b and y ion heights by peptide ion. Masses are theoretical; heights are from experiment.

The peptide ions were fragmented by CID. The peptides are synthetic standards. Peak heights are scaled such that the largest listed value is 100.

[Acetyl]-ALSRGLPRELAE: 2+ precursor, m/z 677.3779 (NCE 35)
219.098: 6 = y2
227.139: 5 = b2
314.171: 3 = b3
332.182: 1 = y3
369.219: 2 = b7²⁺
442.745: 5 = y8²⁺
447.269: 27 = b8²⁺
470.272: 23 = b4
511.791: 35 = b9²⁺
520.796: 8 = y9²⁺
527.294: 12 = b5
564.312: 6 = y10²⁺
568.333: 28 = b10²⁺
603.851: 100 = b11²⁺
617.325: 3 = y5
620.854: 9 = y11²⁺
640.378: 76 = b6
714.378: 67 = y6
737.430: 4 = b7
827.462: 13 = y7
884.484: 73 = y8
893.532: 2 = b8
1040.585: 1 = y9
1135.658: 2 = b10

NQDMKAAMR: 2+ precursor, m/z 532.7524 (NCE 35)
175.119: 8 = y1
243.109: 26 = b2
288.668: 4 = y5²⁺
306.159: 11 = y2
309.139: 2 = b5²⁺
344.658: 1 = b6²⁺
354.188: 8 = y6²⁺
358.136: 32 = b3
377.197: 25 = y3
411.702: 20 = y7²⁺
445.697: 5 = b8²⁺
448.234: 73 = y4
475.731: 42 = y8²⁺
489.176: 20 = b4
576.329: 34 = y5
617.271: 4 = b5
688.308: 7 = b6
707.369: 51 = y6
759.345: 6 = b7
822.396: 100 = y7
890.386: 8 = b8

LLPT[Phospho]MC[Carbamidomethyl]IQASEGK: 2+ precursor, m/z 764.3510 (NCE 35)
420.209: 2 = y4
491.246: 2 = y5
505.242: 1 = b4
602.741: 27 = y10²⁺
619.305: 3 = y6
636.283: 2 = b5
651.267: 100 = y11²⁺
707.809: 2 = y12²⁺
732.389: 3 = y7
892.419: 7 = y8
1023.460: 2 = y9
1204.474: 1 = y10
1301.527: 3 = y11

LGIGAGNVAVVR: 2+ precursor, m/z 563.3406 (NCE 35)
171.113: 2 = b2
175.119: 5 = y1
274.187: 18 = y2
284.197: 7 = b3
341.218: 5 = b4
373.256: 19 = y3
393.235: 1 = y8²⁺
412.255: 16 = b5
421.746: 6 = y9²⁺
444.293: 42 = y4
469.277: 5 = b6
478.288: 79 = y10²⁺
506.799: 19 = y11²⁺
543.361: 16 = y5
583.320: 2 = b7
657.404: 17 = y6
682.388: 11 = b8
714.426: 100 = y7
753.425: 9 = b9
785.463: 36 = y8
842.484: 100 = y9
852.494: 10 = b10
951.562: 9 = b11
955.568: 3 = y10
1012.590: 3 = y11

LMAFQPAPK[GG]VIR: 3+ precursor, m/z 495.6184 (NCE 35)
175.119: 2 = y1
245.132: 12 = b2
288.203: 1 = y2
316.169: 2 = b3
363.735: 41 = y5²⁺
387.271: 3 = y3
399.253: 2 = y6²⁺
447.780: 13 = y7²⁺
463.237: 6 = b4
511.809: 6 = y8²⁺
549.792: 3 = b9²⁺
585.343: 10 = y9²⁺
591.296: 12 = b5
599.326: 4 = b10²⁺
620.862: 100 = y10²⁺
629.409: 13 = y4
655.868: 2 = b11²⁺
686.382: 17 = y11²⁺
688.349: 2 = b6
726.462: 21 = y5
759.386: 5 = b7
894.552: 9 = y7

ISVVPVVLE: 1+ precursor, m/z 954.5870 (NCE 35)
399.260: 7 = b4
496.313: 3 = b5
556.334: 100 = y5
595.381: 19 = b6
655.403: 9 = y6
694.450: 42 = b7
754.471: 6 = y7
807.534: 34 = b8
841.503: 6 = y8

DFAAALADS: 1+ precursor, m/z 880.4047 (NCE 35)
334.140: 2 = b3
405.177: 5 = b4
476.214: 23 = b5
547.272: 11 = y6
589.298: 64 = b6
618.309: 4 = y7
660.335: 100 = b7
775.362: 92 = b8

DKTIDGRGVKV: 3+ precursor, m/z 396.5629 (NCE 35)
201.639: 3 = y4²⁺
244.129: 3 = b2
308.200: 100 = y6²⁺
345.177: 2 = b3
365.714: 2 = y7²⁺
422.220: 5 = b8²⁺
458.261: 2 = b4
471.754: 1 = b9²⁺
472.780: 31 = y9²⁺
535.801: 8 = b10²⁺
536.827: 5 = y10²⁺
573.288: 24 = b5
730.421: 1 = y7

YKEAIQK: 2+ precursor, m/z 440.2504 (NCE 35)
147.113: 6 = y1
275.171: 11 = y2
292.166: 24 = b2
358.719: 14 = y6²⁺
367.198: 1 = b6²⁺
388.255: 9 = y3
421.208: 9 = b3
459.293: 15 = y4
492.245: 3 = b4
588.335: 100 = y5
605.329: 6 = b5
716.430: 11 = y6
733.388: 9 = b6

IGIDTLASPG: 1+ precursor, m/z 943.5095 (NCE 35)
399.224: 8 = b4
444.245: 2 = y5
500.271: 10 = b5
545.293: 3 = y6
613.356: 18 = b6
660.320: 2 = y7
684.393: 47 = b7
771.425: 100 = b8
773.404: 2 = y8
830.425: 5 = y9
868.477: 18 = b9

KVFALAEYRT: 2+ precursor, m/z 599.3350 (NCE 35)
228.171: 7 = b2
276.167: 3 = y2
315.702: 1 = b6²⁺
320.158: 2 = y5²⁺
375.239: 6 = b3
376.701: 2 = y6²⁺
412.219: 3 = y7²⁺
439.230: 42 = y3
446.276: 9 = b4
461.755: 3 = b8²⁺
485.753: 7 = y8²⁺
535.287: 6 = y9²⁺
539.806: 39 = b9²⁺
559.360: 40 = b5
568.273: 35 = y4
630.397: 9 = b6
639.310: 58 = y5
752.394: 42 = y6
759.440: 30 = b7
823.431: 36 = y7
922.503: 2 = b8
970.499: 100 = y8
1069.568: 47 = y9
1078.604: 2 = b9

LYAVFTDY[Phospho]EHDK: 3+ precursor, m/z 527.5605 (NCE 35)
277.155: 9 = b2
348.192: 3 = b3
447.260: 1 = b4
494.176: 2 = y7²⁺
567.711: 13 = y8²⁺
617.245: 10 = y9²⁺
652.763: 100 = y10²⁺
734.295: 10 = y11²⁺
886.298: 1 = y6
987.346: 1 = y7

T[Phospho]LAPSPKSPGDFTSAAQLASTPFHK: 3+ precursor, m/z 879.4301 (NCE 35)
284.172: 4 = y2
295.105: 5 = b2
366.142: 12 = b3
431.240: 4 = y3
450.751: 3 = y8²⁺
463.195: 1 = b4
480.234: 3 = b9²⁺
514.780: 13 = y9²⁺
528.293: 67 = y4
550.227: 11 = b5
566.258: 1 = b11²⁺
585.817: 5 = y11²⁺
629.341: 32 = y5
639.792: 3 = b12²⁺
647.280: 1 = b6
679.857: 3 = y13²⁺
690.316: 3 = b13²⁺
716.373: 60 = y6
733.832: 5 = b14²⁺
753.391: 21 = y14²⁺
769.350: 14 = b15²⁺
775.375: 6 = b7
787.410: 86 = y7
804.869: 14 = b16²⁺
810.904: 10 = y15²⁺
839.415: 7 = y16²⁺
862.407: 14 = b8
868.898: 7 = b17²⁺
887.942: 2 = y17²⁺
900.494: 43 = y8
925.440: 11 = b18²⁺
931.458: 10 = y18²⁺
959.460: 2 = b9
960.959: 9 = b19²⁺
995.505: 6 = y19²⁺
1004.475: 5 = b20²⁺
1016.481: 9 = b10
1028.552: 26 = y9
1044.031: 20 = y20²⁺
1054.999: 6 = b21²⁺
1087.547: 4 = y21²⁺
1099.589: 20 = y10
1103.525: 2 = b22²⁺
1131.508: 12 = b11
1136.074: 100 = y22²⁺
1170.627: 22 = y11
1171.592: 4 = y23²⁺
1177.059: 2 = b23²⁺
1228.134: 3 = y24²⁺
1245.589: 21 = b24²⁺
1257.659: 9 = y12
1278.577: 7 = b12
1358.706: 2 = y13
1379.624: 4 = b13
1505.775: 3 = y14
1537.693: 1 = b15
1608.731: 3 = b16